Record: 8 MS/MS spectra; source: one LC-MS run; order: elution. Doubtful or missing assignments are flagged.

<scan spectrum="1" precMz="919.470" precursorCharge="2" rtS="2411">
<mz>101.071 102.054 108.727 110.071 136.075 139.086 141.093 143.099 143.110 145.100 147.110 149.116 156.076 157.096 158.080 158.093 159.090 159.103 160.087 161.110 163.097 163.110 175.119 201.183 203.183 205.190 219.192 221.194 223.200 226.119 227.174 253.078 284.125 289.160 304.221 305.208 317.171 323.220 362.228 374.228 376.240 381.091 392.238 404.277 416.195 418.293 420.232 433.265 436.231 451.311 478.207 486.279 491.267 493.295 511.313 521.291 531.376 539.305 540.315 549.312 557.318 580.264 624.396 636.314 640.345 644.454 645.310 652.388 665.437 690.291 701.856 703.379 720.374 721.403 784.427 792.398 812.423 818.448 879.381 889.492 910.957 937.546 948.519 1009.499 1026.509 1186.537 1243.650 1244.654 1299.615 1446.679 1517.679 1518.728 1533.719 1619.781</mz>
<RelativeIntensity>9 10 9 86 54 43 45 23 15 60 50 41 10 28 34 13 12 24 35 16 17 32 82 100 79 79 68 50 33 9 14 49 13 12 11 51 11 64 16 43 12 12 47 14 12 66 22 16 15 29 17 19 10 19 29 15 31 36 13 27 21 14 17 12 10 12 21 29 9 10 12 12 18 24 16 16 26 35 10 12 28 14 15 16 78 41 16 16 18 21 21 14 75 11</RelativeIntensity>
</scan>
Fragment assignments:
immonium H: 110.071
y1: 175.119
y8: 1026.509
tag ion: 305.208
b1: 392.238
y9: 1186.537
b2: 539.305
b3: 652.388
a2: 511.313
p-17^2: 910.957
y4: 549.312
b4: 812.423
y11: 1446.679
b8^2: 645.310
y10: 1299.615
a3: 624.396
y8-17: 1009.499
a4: 784.427
y6: 792.398
y3: 436.231
b2-18: 521.291
y1-17: 158.093
y2: 289.160
b8-18^2: 636.314
b9^2: 701.856
immonium E: 102.054
Call: [iTRAQ8plex]-SFLC[Carbamidomethyl]PHNEIFNR [confident, 99%]
From protein: Obstructor F2 (A0A6S4IPB2) | Organism: Penaeus vannamei | Neutral mass: 1836.925 Da

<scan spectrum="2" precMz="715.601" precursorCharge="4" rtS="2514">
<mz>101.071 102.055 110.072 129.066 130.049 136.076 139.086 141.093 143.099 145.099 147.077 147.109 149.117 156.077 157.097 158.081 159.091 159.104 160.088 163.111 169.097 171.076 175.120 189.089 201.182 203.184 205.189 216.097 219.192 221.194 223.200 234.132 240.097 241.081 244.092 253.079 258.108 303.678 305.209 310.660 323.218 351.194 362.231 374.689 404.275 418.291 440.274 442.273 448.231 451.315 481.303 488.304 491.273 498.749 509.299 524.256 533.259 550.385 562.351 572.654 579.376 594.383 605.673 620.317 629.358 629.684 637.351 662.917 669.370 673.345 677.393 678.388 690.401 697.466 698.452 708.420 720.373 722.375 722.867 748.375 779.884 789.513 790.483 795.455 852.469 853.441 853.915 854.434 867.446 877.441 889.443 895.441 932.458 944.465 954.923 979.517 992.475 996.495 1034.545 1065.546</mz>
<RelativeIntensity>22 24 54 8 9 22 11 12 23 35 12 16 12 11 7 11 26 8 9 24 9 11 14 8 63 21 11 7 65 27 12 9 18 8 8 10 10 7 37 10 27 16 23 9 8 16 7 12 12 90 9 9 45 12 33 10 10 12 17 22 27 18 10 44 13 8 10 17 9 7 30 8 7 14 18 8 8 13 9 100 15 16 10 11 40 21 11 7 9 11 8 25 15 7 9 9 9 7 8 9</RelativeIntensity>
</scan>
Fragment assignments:
b4: 748.375
y1: 451.315
b2: 491.273
b3: 620.317
y5: 852.469
tag ion: 305.209
y2: 579.376
b5: 895.441
immonium E: 102.055
b1: 362.231
immonium Q: 101.071
y2-17: 562.351
y11^2: 779.884
y14^2: 932.458
y4: 795.455
b5-18: 877.441
a5: 867.446
y3: 708.420
y3-18: 690.401
b6: 996.495
Call: [iTRAQ8plex]-GEEQFTSAFDVQENVGSEQK[iTRAQ8plex] with a sodium ion in place of a proton (+21.982 Da); the site is not settled [probable, 90%]
From protein: Uncharacterized protein (C7M84_009146, A0A3R7M492) | Organism: Penaeus vannamei | Neutral mass: 2858.375 Da

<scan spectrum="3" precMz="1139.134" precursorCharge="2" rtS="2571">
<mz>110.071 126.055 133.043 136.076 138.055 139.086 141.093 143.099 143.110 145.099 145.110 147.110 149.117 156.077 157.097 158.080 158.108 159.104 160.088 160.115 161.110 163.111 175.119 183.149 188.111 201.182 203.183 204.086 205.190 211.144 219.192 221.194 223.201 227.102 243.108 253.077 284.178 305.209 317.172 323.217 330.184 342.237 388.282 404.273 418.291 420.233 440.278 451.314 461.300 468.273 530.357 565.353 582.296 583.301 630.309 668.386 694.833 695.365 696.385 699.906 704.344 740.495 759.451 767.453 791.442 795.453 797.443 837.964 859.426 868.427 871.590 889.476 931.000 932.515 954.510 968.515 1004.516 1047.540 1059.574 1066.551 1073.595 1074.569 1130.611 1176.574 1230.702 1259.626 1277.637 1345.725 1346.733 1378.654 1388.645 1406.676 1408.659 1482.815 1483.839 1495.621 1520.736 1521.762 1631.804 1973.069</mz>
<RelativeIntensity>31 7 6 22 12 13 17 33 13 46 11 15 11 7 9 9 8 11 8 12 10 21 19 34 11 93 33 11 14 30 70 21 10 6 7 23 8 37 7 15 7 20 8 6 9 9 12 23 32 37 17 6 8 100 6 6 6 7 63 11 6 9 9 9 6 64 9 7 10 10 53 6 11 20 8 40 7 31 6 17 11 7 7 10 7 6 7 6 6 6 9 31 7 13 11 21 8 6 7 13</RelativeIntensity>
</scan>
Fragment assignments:
b2: 583.301
b4: 795.453
b3: 696.385
y5: 871.590
b11^2: 968.515
b1: 468.273
b9: 1406.676
b6: 1047.540
immonium H: 110.071
immonium Y: 136.076
y3: 342.237
b5: 932.515
y10: 1482.815
a1: 440.278
b13^2: 1073.595
b7: 1176.574
b9-18: 1388.645
internal-PK[iTRAQ8plex]PI: 740.495
b8: 1277.637
p-17^2: 1130.611
y8: 1230.702
y11^2: 791.442
y9+i: 1346.733
y9: 1345.725
a3: 668.386
b8-18^2: 630.309
b8-18: 1259.626
b9-18^2: 694.833
Call: [iTRAQ8plex]-YDLVHDETEPK[iTRAQ8plex]PIL [confident, 99%]
From protein: Putative hemocyte protein-glutamine gamma-glutamyltransferase (C7M84_020447, A0A3R7PCW4) | Organism: Penaeus vannamei | Neutral mass: 2276.253 Da

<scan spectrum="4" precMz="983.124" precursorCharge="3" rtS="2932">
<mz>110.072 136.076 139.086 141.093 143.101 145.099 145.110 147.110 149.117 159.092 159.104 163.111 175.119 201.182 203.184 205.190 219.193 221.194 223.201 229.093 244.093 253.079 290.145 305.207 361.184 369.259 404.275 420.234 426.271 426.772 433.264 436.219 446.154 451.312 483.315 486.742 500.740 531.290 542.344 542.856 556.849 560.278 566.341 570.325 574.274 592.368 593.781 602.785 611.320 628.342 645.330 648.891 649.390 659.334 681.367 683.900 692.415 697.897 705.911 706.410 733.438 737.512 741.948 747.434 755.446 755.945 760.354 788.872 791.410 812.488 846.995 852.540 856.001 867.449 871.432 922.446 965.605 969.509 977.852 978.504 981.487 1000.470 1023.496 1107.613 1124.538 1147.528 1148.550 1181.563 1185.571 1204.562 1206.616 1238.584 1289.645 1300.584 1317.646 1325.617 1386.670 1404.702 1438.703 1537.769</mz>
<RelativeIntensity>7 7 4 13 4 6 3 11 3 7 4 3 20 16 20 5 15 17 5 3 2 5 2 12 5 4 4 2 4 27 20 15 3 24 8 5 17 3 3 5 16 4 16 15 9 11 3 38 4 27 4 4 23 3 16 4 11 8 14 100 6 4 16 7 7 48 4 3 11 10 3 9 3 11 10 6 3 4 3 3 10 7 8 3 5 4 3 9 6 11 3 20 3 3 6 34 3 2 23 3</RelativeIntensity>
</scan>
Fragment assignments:
b7^2: 602.785
y1: 451.312
b1: 433.264
b5^2: 500.740
y3: 681.367
y2: 566.341
b4^2: 436.219
b2: 570.325
b7: 1204.562
y4: 867.449
y5: 981.487
b4: 871.432
b6^2: 574.274
b5: 1000.470
immonium W: 159.092
immonium H: 110.072
y7: 1185.571
b8: 1317.646
b6: 1147.528
b10^2: 760.354
b7-18^2: 593.781
b9-18: 1386.670
b8^2: 659.334
a8: 1289.645
b11^2: 788.872
internal-N[Deamidated]GA: 244.093
Call: [iTRAQ8plex]-QHWDEFGISN[Deamidated]GADGFNWDDK[iTRAQ8plex] [confident, 98%]
From protein: cellulase (C7M84_008221, A0A3R7MDC4) | Organism: Penaeus vannamei | Neutral mass: 2946.350 Da

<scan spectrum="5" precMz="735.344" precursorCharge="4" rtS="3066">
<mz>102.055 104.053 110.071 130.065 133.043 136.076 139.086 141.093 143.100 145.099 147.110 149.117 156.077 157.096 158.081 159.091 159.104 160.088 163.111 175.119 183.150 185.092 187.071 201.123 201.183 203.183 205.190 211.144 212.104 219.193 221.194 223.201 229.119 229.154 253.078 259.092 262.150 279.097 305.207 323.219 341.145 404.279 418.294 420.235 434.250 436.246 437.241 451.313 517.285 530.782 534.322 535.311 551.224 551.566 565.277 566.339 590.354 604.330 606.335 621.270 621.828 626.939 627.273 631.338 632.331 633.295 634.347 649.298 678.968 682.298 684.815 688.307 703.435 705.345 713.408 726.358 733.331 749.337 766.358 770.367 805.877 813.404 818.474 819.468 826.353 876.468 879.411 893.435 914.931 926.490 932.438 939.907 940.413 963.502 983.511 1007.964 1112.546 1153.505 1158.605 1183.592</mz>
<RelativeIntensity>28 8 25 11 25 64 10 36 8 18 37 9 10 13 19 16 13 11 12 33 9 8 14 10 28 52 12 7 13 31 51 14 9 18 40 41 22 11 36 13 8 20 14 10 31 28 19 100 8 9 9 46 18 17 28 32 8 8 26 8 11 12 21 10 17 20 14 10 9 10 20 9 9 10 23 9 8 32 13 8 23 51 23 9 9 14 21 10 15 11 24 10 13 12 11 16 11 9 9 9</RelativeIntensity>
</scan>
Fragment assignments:
y1: 451.313
immonium Y: 136.076
y2: 566.339
b1: 434.250
immonium E: 102.055
b3: 606.335
immonium C(cam): 133.043
y3: 713.408
y4: 876.468
b4: 766.358
y5: 963.502
y12^2: 893.435
y6^2: 530.782
b8: 1153.505
b2-18: 517.285
y10^2: 770.367
Call: [iTRAQ8plex]-ETAC[Carbamidomethyl]NSGEFVVDLNPSYFDK[iTRAQ8plex] and a calcium ion in place of two protons (+37.947 Da), position not fixed by the fragments [probable, 90%]
From protein: Putative leucine-rich glioma-inactivated protein 1-like (C7M84_006289, A0A3R7MFS1) | Organism: Penaeus vannamei | Neutral mass: 2937.347 Da

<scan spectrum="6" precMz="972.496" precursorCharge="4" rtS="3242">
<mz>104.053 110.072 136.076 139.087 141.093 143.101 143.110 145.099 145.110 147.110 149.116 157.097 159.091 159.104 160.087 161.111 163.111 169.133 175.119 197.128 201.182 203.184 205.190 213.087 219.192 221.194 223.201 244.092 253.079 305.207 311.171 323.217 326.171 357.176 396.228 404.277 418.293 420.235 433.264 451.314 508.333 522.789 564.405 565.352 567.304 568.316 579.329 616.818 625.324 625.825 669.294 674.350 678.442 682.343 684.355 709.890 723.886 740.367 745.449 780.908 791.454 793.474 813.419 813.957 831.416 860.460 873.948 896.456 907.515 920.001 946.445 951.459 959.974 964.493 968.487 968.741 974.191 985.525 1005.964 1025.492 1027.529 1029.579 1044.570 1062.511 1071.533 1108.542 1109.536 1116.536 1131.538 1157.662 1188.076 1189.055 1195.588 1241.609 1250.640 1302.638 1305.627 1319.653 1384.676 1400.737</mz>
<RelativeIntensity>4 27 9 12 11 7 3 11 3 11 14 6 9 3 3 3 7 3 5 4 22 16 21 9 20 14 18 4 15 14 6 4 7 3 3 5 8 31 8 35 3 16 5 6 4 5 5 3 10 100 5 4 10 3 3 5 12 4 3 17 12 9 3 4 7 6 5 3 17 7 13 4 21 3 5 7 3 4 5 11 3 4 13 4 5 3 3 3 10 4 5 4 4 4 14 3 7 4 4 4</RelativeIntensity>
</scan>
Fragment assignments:
y1: 451.314
immonium H: 110.072
y5: 907.515
y6^2: 522.789
y6: 1044.570
y3: 678.442
immonium W: 159.091
immonium Y: 136.076
y4: 793.474
b1: 433.264
internal-PDL: 326.171
y13^2: 920.001
y16^2: 1071.533
y2: 564.405
y7^2: 579.329
y11^2: 813.957
immonium M: 104.053
y9: 1400.737
y7: 1157.662
y14^2: 985.525
y6-17: 1027.529
internal-PDLINE: 682.343
internal-INE: 357.176
Call: [iTRAQ8plex]-QRDFTYDP[Oxidation]VNWGDMPDLINELHNDNIK[iTRAQ8plex] picked at isotope +3 [unlikely, 35%]; [iTRAQ8plex]-QRDFTYDPVNWGDM[Oxidation]PDLINELHNDNIK[iTRAQ8plex] picked at isotope +3 [unlikely, 30%]; [iTRAQ8plex]-QRDFTYDPVNW[Oxidation]GDMPDLINELHNDNIK[iTRAQ8plex] picked at isotope +3 [unlikely, 20%]; something else [unlikely, 15%]
The peaks do not settle the modification site.
From protein: Alpha glucosidase (C7M84_017722, A0A423SJF6) | Organism: Penaeus vannamei | Neutral mass: 3885.955 Da (M+3 peak)

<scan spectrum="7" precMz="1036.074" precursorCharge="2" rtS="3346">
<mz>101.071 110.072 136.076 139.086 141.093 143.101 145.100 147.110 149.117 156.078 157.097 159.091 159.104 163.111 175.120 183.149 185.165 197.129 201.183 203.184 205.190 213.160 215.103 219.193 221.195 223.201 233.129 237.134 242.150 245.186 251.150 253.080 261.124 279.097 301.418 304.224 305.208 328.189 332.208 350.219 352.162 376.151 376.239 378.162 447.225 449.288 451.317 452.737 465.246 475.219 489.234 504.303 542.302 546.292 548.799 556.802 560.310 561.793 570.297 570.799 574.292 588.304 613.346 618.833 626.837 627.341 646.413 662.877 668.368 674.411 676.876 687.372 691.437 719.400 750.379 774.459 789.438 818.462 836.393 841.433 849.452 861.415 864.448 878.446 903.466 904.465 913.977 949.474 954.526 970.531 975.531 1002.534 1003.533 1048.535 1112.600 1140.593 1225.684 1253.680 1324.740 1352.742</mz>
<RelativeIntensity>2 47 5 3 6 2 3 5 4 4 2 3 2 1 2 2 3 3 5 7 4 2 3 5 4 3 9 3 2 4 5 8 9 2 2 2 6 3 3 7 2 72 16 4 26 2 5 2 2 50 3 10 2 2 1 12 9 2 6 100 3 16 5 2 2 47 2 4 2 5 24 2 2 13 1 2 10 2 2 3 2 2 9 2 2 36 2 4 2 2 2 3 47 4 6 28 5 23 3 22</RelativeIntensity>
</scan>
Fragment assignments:
b8^2: 570.799
internal-PYD: 376.151
internal-VPYD: 475.219
b9^2: 627.341
immonium H: 110.072
b7: 1003.533
b6: 904.465
b8: 1140.593
b10^2: 676.876
b9: 1253.680
b10: 1352.742
internal-PYDVL: 588.304
y6: 719.400
b5: 789.438
b2: 504.303
internal-PY: 261.124
internal-PY-28: 233.129
b13^2: 864.448
internal-VHL: 350.219
a8: 1112.600
a9: 1225.684
immonium Y: 136.076
b4: 674.411
internal-HL: 251.150
y2: 245.186
internal-YDV: 378.162
internal-DV: 215.103
internal-VP: 197.129
internal-LV-28: 185.165
internal-VH: 237.134
b8-18^2: 561.793
b14^2: 913.977
y7: 818.462
internal-VHLV: 449.288
internal-DVHL: 465.246
internal-LV: 213.160
b15^2: 970.531
a4: 646.413
immonium Q: 101.071
internal-DVH: 352.162
b10-17^2: 668.368
b9-17^2: 618.833
internal-YD: 279.097
Call: [iTRAQ8plex]-AQGLDDVHLVPYDVLL [confident, 99%]
From protein: glutamate carboxypeptidase II (C7M84_003149, A0A423TNU3) | Organism: Penaeus vannamei | Neutral mass: 2070.133 Da

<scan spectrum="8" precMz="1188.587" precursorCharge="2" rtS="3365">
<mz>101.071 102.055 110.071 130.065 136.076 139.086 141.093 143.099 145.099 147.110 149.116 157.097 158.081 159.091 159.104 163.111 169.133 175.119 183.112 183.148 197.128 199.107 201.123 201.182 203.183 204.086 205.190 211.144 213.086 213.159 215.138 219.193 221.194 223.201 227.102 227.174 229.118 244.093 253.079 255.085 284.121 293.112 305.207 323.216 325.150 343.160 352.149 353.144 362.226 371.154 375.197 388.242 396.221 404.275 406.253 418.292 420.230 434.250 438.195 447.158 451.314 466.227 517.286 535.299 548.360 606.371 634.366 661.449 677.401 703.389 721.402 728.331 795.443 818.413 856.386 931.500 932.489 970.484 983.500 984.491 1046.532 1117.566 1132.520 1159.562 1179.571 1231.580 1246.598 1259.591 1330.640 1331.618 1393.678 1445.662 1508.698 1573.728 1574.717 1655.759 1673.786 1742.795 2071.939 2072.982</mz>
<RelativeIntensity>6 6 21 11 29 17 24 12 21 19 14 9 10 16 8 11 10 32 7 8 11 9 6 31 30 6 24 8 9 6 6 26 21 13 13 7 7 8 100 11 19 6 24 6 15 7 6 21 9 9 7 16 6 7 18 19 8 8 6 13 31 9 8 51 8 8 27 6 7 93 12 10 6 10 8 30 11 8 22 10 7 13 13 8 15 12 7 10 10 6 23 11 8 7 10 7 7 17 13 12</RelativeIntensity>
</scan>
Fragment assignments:
y6: 703.389
b2: 535.299
y1: 175.119
y8: 931.500
b3: 634.366
y12: 1393.678
b6: 983.500
b1: 406.253
y15: 1742.795
immonium W: 159.091
p-18^2: 1179.571
y10: 1117.566
b4: 721.402
b10: 1445.662
b9: 1330.640
b8: 1259.591
y7: 818.413
y13: 1508.698
a3: 606.371
b2-18: 517.286
y11: 1246.598
b12: 1673.786
y14: 1655.759
y9: 1046.532
immonium E: 102.055
Call: [iTRAQ8plex]-TEVSFDFEADLDGWTALR [confident, 99%]
From protein: Putative acidic repeat-containing protein-like (C7M84_002002, A0A3R7MKN9) | Organism: Penaeus vannamei | Neutral mass: 2375.159 Da

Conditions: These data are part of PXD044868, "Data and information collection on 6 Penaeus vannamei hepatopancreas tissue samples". Source species: Penaeus vannamei. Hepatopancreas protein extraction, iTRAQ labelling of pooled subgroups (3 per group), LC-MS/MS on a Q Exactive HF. Recorded for this sample: material: hepatopancreas; treatment: white spot syndrome virus infection; time: 12 h post infection. Digestion was done with trypsin. The instrument in this experiment was Q Exactive HF.